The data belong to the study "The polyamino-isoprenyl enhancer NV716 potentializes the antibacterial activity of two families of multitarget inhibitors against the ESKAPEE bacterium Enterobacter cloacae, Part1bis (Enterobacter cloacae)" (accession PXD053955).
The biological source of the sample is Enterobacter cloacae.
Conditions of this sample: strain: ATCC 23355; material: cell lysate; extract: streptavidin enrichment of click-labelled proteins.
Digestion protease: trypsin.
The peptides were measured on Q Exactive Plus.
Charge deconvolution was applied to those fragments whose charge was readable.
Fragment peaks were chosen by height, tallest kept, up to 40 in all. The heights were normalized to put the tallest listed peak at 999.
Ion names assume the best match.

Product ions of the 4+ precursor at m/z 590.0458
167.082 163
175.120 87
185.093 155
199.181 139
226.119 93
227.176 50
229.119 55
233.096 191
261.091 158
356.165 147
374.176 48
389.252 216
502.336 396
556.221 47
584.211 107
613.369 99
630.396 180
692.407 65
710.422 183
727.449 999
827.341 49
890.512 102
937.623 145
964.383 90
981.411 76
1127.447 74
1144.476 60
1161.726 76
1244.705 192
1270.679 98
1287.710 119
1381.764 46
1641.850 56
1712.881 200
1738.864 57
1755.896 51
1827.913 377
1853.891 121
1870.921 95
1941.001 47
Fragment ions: no assignments
Hits: no peptide assigned
Precursor neutral mass: 2356.154 Da